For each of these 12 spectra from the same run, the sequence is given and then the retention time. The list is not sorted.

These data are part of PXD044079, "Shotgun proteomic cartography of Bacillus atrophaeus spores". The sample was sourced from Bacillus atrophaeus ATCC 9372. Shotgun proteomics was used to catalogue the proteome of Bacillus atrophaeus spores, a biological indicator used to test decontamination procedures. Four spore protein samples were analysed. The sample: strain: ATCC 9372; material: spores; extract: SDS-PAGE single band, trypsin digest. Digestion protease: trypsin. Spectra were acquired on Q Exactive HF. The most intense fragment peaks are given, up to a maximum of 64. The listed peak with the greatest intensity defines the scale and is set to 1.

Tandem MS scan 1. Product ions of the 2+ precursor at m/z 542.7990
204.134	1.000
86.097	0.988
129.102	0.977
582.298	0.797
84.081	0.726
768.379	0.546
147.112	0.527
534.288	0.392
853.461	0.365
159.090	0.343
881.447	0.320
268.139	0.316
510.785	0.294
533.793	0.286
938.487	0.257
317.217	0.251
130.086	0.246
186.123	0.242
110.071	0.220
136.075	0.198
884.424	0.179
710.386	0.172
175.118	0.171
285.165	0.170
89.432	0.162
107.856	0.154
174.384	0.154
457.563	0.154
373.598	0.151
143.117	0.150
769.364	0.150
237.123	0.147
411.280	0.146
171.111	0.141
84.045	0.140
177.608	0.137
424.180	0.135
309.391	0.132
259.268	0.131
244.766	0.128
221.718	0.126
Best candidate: QRPAEWLGK (prob. 99%)
Labelled peaks:
m/z 204.134: y2
m/z 86.097: Imm-L/I
m/z 129.102: y1-H2O
m/z 582.298: b5
m/z 84.081: Imm-K-NH3
m/z 768.379: b6
m/z 147.112: y1
m/z 534.288: precursor-NH3 2+
m/z 159.090: Imm-W
m/z 268.139: b2-NH3
m/z 533.793: precursor-H2O 2+
m/z 938.487: b8
m/z 317.217: y3
m/z 130.086: y1-NH3
m/z 186.123: y2-H2O
m/z 285.165: b2
m/z 143.117: LG-CO internal
m/z 171.111: LG internal
m/z 84.045: Imm-E-H2O
tR = 40.1 min

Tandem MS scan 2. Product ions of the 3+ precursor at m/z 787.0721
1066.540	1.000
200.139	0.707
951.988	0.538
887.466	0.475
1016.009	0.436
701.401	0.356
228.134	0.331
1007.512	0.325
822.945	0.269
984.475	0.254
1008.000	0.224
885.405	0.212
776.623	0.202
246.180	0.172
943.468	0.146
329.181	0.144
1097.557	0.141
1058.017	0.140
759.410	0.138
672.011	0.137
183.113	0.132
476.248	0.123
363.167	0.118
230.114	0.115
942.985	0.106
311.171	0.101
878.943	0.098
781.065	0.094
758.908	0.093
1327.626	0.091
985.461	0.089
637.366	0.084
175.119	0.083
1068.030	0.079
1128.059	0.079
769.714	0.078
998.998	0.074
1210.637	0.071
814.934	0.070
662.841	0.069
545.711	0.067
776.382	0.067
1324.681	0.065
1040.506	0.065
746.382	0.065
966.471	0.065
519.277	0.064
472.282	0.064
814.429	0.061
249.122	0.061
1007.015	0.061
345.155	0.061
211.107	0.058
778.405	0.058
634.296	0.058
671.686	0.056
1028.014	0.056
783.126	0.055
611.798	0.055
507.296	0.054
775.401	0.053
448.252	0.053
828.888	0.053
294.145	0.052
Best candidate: NLTQEEQDQFLAEGRKPSIR (prob. 99%)
Labelled peaks:
m/z 1066.540: y18 2+
m/z 200.139: a2
m/z 951.988: y16 2+
m/z 887.466: y15 2+
m/z 1016.009: y17 2+
m/z 701.401: y12 2+
m/z 228.134: b2
m/z 1007.512: y17-NH3 2+
m/z 822.945: y14 2+
m/z 984.475: b17-NH3 2+
m/z 943.468: y16-NH3 2+
m/z 329.181: b3
m/z 1058.017: y18-NH3 2+
m/z 759.410: y13 2+ M+1
m/z 230.114: TQ internal
m/z 942.985: y16-H2O 2+
m/z 311.171: b3-H2O
m/z 878.943: y15-NH3 2+
m/z 781.065: precursor-H2O 3+
m/z 758.908: y13 2+
m/z 637.366: y11 2+
m/z 175.119: y1
m/z 814.934: y14-NH3 2+ M+1
m/z 472.282: y4
m/z 814.429: y14-NH3 2+
m/z 1007.015: y17-H2O 2+
m/z 211.107: b2-NH3
m/z 507.296: y9 2+
tR = 64.5 min

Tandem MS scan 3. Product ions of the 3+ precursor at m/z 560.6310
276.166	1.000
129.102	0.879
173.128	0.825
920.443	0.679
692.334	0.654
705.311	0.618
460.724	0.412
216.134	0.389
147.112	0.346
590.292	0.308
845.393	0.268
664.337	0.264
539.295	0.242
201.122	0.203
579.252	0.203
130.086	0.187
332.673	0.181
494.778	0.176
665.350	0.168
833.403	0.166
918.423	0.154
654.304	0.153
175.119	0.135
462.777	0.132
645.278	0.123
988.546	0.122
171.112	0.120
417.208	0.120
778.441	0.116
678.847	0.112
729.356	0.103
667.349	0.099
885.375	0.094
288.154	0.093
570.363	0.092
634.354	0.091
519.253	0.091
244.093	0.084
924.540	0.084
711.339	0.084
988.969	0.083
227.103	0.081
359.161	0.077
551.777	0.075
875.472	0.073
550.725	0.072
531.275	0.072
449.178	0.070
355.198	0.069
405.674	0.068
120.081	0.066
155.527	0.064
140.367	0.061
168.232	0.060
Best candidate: SDRYGLPEKM(ox)NLIK (prob. 99%)
Labelled peaks:
m/z 129.102: y1-H2O
m/z 692.334: b6
m/z 147.112: y1
m/z 664.337: a6
m/z 539.295: precursor-CH4SO 3+
m/z 579.252: b5
m/z 130.086: y1-NH3
m/z 494.778: y8 2+
m/z 918.423: b8
m/z 654.304: b11 2+
m/z 462.777: y8-CH4SO 2+
m/z 988.546: y8
m/z 570.363: y5-CH4SO
m/z 634.354: y5
tR = 50.9 min

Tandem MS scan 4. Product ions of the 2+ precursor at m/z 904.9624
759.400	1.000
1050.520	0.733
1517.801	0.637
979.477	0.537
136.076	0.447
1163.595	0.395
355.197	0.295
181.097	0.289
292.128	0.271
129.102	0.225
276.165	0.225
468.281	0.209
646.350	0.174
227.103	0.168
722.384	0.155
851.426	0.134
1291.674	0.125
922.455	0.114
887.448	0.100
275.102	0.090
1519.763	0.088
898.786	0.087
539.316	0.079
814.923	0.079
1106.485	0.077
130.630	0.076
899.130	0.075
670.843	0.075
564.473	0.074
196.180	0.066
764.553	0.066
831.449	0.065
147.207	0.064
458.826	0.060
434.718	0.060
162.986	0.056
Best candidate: YQPEKLAGAEGLFETR (prob. 99%)
Labelled peaks:
m/z 759.400: b6
m/z 1050.520: y10
m/z 1517.801: y14
m/z 979.477: y9
m/z 136.076: Imm-Y
m/z 1163.595: y11
m/z 355.197: PEK internal
m/z 292.128: b2
m/z 276.165: y2
m/z 468.281: PEKL internal
m/z 646.350: y12 2+
m/z 227.103: PE internal
m/z 722.384: y6
m/z 851.426: y7
m/z 1291.674: y12
m/z 922.455: y8
m/z 887.448: b8
m/z 275.102: b2-NH3
m/z 539.316: PEKLA internal
m/z 814.923: y15-NH3 2+
tR = 81.5 min

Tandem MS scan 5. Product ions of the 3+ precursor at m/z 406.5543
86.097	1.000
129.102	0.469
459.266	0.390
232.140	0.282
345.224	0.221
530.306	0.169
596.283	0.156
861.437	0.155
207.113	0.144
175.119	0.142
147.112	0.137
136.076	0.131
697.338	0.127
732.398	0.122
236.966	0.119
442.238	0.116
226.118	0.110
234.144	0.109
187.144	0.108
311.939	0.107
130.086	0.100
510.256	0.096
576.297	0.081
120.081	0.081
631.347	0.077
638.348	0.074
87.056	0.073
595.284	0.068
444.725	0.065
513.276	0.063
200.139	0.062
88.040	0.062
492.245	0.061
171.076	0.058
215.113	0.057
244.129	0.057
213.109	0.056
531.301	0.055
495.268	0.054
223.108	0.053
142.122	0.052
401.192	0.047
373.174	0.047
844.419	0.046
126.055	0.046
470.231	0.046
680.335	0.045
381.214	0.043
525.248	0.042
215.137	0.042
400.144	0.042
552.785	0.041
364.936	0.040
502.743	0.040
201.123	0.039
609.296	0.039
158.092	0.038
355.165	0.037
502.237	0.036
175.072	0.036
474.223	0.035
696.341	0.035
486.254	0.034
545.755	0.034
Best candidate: IDKETTANIGR (prob. 99%)
Labelled peaks:
m/z 86.097: Imm-L/I
m/z 459.266: y4
m/z 232.140: y2
m/z 345.224: y3
m/z 530.306: y5
m/z 861.437: y8
m/z 175.119: y1
m/z 732.398: y7
m/z 442.238: y4-NH3
m/z 631.347: y6
m/z 87.056: Imm-N
m/z 513.276: y5-NH3
m/z 88.040: Imm-D
m/z 215.113: y2-NH3
m/z 244.129: DK internal
m/z 495.268: y9 2+
m/z 844.419: y8-NH3
m/z 552.785: y10 2+
m/z 201.123: a2
m/z 158.092: y1-NH3
m/z 486.254: b4
tR = 26.4 min

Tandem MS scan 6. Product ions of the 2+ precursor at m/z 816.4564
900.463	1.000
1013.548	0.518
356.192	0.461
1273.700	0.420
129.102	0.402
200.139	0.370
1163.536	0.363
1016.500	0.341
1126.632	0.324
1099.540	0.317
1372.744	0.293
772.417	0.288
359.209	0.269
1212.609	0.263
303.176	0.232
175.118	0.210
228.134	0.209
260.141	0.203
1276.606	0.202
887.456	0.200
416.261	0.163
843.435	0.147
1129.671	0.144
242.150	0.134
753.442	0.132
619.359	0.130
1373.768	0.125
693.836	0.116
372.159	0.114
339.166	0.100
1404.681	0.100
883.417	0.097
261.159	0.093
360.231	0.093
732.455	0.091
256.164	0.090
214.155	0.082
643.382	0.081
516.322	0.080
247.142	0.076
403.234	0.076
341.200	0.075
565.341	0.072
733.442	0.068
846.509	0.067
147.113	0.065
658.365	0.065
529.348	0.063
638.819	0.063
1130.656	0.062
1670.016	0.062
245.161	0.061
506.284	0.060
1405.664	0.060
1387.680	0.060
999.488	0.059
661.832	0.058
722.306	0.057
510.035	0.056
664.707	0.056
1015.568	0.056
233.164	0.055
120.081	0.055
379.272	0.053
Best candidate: MKVFLIGANGQIGQR (prob. 98%)
Labelled peaks:
m/z 900.463: y9
m/z 1013.548: y10
m/z 1273.700: y12
m/z 1126.632: y11
m/z 1372.744: y13
m/z 772.417: y7
m/z 359.209: b3
m/z 303.176: y2
m/z 175.118: y1
m/z 260.141: b2
m/z 843.435: y8
m/z 242.150: QI internal
m/z 619.359: b5
m/z 261.159: FL internal
m/z 732.455: b6
m/z 214.155: QI-CO internal
m/z 247.142: VF internal
m/z 341.200: b3-H2O
m/z 658.365: y6
m/z 506.284: b4
m/z 233.164: FL-CO internal
m/z 120.081: Imm-F
Probably co-isolated: NLQIM(ox)EDENLIQR/2 at m/z 816.41, with b2 228.134, b3 356.192, y3 416.261, y4 529.348, y7 887.456, y8 1016.500, y9 1163.536, y11 1404.681
tR = 81.9 min

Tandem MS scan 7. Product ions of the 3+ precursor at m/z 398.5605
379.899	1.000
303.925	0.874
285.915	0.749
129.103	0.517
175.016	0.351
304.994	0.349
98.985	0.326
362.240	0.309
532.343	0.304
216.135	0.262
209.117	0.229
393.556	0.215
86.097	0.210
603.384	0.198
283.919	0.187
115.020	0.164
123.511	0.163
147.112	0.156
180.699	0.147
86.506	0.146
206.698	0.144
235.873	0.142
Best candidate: RLM(ox)SSAGISKK (prob. 99%)
Labelled peaks:
m/z 129.103: y1-H2O
m/z 362.240: y3
m/z 532.343: y5
m/z 209.117: b3 2+
m/z 86.097: Imm-L/I
m/z 603.384: y6
m/z 147.112: y1
tR = 11.7 min

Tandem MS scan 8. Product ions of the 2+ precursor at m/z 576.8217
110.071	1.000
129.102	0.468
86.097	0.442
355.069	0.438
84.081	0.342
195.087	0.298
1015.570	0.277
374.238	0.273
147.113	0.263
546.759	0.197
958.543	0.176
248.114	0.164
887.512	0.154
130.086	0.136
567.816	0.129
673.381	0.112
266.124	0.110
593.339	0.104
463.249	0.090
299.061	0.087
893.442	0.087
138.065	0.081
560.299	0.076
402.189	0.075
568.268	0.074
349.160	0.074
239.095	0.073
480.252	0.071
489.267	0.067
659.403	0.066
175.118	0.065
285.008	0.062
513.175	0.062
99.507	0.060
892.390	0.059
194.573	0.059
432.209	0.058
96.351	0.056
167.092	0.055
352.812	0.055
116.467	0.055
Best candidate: HGATIIADGGIK (prob. 99%)
Labelled peaks:
m/z 110.071: Imm-H
m/z 129.102: y1-H2O
m/z 86.097: Imm-L/I
m/z 84.081: Imm-K-NH3
m/z 195.087: b2
m/z 1015.570: y11
m/z 374.238: y4
m/z 147.113: y1
m/z 958.543: y10
m/z 248.114: b3-H2O
m/z 887.512: y9
m/z 130.086: y1-NH3
m/z 567.816: precursor-H2O 2+
m/z 673.381: y7
m/z 266.124: b3
m/z 593.339: b6
m/z 893.442: b10
m/z 560.299: y6
m/z 349.160: b4-H2O
m/z 480.252: b5
m/z 489.267: y5
m/z 167.092: a2
tR = 41.7 min

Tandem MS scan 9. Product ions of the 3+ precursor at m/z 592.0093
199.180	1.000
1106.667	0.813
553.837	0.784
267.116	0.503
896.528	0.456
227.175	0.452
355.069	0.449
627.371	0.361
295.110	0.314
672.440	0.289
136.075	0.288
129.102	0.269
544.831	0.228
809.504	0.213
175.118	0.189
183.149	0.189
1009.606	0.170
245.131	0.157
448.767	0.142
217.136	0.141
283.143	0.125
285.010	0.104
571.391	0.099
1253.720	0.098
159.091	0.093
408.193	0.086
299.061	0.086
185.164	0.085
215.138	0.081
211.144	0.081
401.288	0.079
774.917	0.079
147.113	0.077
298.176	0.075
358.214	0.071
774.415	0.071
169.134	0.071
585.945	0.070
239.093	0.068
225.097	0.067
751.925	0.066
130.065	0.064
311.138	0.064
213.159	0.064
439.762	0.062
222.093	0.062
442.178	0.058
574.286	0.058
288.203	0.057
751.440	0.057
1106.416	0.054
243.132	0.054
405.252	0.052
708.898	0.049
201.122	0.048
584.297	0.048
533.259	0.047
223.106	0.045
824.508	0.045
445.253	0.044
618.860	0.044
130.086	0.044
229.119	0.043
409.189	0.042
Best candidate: IIMYFPISHTAVLLR (prob. 99%)
Labelled peaks:
m/z 199.180: a2
m/z 1106.667: y10
m/z 553.837: y10 2+
m/z 267.116: MY-CO internal
m/z 896.528: y8
m/z 227.175: b2
m/z 627.371: y11 2+
m/z 295.110: MY internal
m/z 672.440: y6
m/z 136.075: Imm-Y
m/z 544.831: y10-H2O 2+
m/z 809.504: y7
m/z 175.118: y1
m/z 183.149: PI-CO internal
m/z 1009.606: y9
m/z 245.131: IM internal
m/z 448.767: y8 2+
m/z 217.136: IM-CO internal
m/z 283.143: YF-CO internal
m/z 571.391: y5
m/z 1253.720: y11
m/z 408.193: IMY internal
m/z 185.164: VL-CO internal
m/z 211.144: PI internal
m/z 401.288: y3
m/z 774.917: y13 2+ M+1
m/z 298.176: PIS internal
m/z 358.214: b3
m/z 774.415: y13 2+
m/z 225.097: SH internal
m/z 311.138: YF internal
m/z 213.159: VL internal
m/z 439.762: y8-H2O 2+
m/z 442.178: MYF internal
m/z 288.203: y2
m/z 405.252: y7 2+
m/z 708.898: y12 2+
m/z 201.122: IS internal
m/z 618.860: y11-NH3 2+
tR = 110.1 min

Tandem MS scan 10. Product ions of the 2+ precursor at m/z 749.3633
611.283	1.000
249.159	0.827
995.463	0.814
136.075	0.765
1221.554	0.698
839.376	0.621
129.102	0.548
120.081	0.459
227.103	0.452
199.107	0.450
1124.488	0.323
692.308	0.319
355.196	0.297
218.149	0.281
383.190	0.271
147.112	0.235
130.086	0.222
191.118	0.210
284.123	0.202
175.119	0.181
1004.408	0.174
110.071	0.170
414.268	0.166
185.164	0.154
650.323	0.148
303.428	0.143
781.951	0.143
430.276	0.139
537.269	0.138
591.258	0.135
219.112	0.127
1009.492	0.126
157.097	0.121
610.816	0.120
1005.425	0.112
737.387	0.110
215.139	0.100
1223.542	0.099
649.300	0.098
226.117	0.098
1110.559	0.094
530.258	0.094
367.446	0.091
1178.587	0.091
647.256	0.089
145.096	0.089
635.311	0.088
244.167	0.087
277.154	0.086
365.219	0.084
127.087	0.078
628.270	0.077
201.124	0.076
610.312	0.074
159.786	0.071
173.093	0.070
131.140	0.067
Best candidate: YIPEGVFTEEDAK (prob. 90%)
Labelled peaks:
m/z 611.283: y11 2+
m/z 249.159: a2
m/z 995.463: y9
m/z 136.075: Imm-Y
m/z 1221.554: y11
m/z 839.376: y7
m/z 129.102: y1-H2O
m/z 120.081: Imm-F
m/z 227.103: PE internal
m/z 199.107: PE-CO internal
m/z 692.308: y6
m/z 218.149: y2
m/z 383.190: PEGV internal
m/z 147.112: y1
m/z 130.086: y1-NH3
m/z 284.123: PEG internal
m/z 591.258: y5
m/z 157.097: GV internal
m/z 530.258: PEGVF internal
m/z 277.154: b2
m/z 201.124: y2-NH3
tR = 82.8 min

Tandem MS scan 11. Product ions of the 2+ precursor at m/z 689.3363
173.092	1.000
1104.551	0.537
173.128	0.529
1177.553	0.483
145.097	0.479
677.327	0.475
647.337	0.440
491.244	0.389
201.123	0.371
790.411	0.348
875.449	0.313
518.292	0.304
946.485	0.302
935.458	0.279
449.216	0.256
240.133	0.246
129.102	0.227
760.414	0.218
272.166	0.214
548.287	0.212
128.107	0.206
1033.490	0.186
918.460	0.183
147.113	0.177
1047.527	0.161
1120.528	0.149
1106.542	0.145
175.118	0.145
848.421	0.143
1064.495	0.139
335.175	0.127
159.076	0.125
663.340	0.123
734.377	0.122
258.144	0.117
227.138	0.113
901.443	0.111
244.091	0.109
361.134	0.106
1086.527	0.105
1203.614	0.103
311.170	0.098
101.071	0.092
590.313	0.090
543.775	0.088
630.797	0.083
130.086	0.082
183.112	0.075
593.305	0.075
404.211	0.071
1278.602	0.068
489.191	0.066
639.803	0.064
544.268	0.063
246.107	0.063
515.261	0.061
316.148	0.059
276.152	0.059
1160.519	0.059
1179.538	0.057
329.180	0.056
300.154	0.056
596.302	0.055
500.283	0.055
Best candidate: VTGSDQIEVNGMK (prob. 99%)
Labelled peaks:
m/z 173.128: a2
m/z 1177.553: y11
m/z 677.327: y6
m/z 201.123: b2
m/z 790.411: y7
m/z 449.216: y4
m/z 240.133: b3-H2O
m/z 129.102: y1-H2O
m/z 548.287: y5
m/z 1033.490: y9
m/z 918.460: y8
m/z 147.113: y1
m/z 1120.528: y10
m/z 335.175: y3
m/z 258.144: b3
m/z 901.443: y8-NH3
m/z 361.134: TGSD internal
m/z 101.071: Imm-Q
m/z 630.797: y12-H2O 2+
m/z 130.086: y1-NH3
m/z 183.112: b2-H2O
m/z 1278.602: y12
m/z 639.803: y12 2+
m/z 246.107: TGS internal
m/z 1160.519: y11-NH3
Probably co-isolated: TAVGTADLGVSQEK/2 at m/z 688.36, with b2 173.092, b4 329.180, y3 404.211, y4 491.244, y5 590.313, y6 647.337, y7 760.414, y8 875.449, y9 946.485, y10 1047.527, y11 1104.551, y12 1203.614
tR = 53.7 min

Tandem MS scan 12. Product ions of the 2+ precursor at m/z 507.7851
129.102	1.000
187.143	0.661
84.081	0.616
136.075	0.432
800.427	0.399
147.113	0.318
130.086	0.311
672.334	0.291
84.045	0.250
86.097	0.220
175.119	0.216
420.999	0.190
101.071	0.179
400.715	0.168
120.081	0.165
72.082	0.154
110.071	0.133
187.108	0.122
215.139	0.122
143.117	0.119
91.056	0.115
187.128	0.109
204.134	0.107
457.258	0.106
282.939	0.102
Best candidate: TLKGTFYGK (prob. 99%)
Labelled peaks:
m/z 129.102: y1-H2O
m/z 187.143: a2
m/z 84.081: Imm-K-NH3
m/z 136.075: Imm-Y
m/z 800.427: y7
m/z 147.113: y1
m/z 130.086: y1-NH3
m/z 672.334: y6
m/z 86.097: Imm-L/I
m/z 400.715: y7 2+
m/z 120.081: Imm-F
m/z 187.108: y2-NH3
m/z 215.139: b2
m/z 204.134: y2
m/z 457.258: y8 2+
tR = 33.3 min